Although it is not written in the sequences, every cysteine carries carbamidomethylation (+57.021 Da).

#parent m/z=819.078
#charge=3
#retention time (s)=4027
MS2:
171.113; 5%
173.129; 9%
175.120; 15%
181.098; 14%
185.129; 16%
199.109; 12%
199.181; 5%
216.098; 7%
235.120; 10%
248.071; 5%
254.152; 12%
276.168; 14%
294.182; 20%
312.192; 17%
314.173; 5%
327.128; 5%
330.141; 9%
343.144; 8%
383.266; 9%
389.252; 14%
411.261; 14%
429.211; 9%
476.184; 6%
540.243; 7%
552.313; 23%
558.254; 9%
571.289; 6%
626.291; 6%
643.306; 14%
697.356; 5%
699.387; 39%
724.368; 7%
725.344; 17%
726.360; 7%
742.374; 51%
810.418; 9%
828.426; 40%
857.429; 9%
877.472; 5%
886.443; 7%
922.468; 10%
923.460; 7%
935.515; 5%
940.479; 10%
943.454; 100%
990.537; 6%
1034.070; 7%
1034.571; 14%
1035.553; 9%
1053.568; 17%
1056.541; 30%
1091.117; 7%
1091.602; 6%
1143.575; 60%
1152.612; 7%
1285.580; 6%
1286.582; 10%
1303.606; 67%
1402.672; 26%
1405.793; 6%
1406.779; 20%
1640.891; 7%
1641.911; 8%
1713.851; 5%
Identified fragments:
175.120,y1+ +R
276.168,y2+ +T
389.252,y3+ +L
552.313,y4+ +Y
699.387,y5+ +F
828.426,y6+ +E
943.454,y7+ +D
1056.541,y8+ +I
1143.575,y9+ +S
1303.606,y10+ +C
1402.672,y11+ +V
1713.851,y14+ +PTL
857.429,y14++
185.129,b2+ +AL
314.173,b3+ +E
643.306,b6+ +SQN
742.374,b7+ +V
940.479,b9+ +PT
1053.568,b10+ +L
810.418,y6-H2O+
1285.580,y10-H2O+
1286.582,y10-NH3+
724.368,b7-H2O+
725.344,b7-NH3+
922.468,b9-H2O+
923.460,b9-NH3+
1035.553,b10-H2O+
171.113,internal PT-CO
181.098,internal PT-H2O
199.109,internal PT
216.098,internal SQ
248.071,internal CS
294.182,internal PTL-H2O
312.192,internal PTL
330.141,internal SQN
411.261,internal VPTL
429.211,internal SQNV
476.184,internal CSID
571.289,internal PTLVC
Best match: ALESQNVPTLVCSIDEFYLTR, 99%
PTMs: only the fixed ones
Theoretical neutral mass: 2454.2101 Da
Matched intensity: 79%
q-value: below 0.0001
Protein's organism: Gibberella zeae
Measured neutral mass: 2454.212 Da
Order not shown by the fragments: A1-L2, S4-N6, P8-T9

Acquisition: The sample is from Fusarium graminearum. Conditions of this sample: extract: stress granule-enriched fraction. The sample was digested using trypsin. MS/MS acquired on Q Exactive.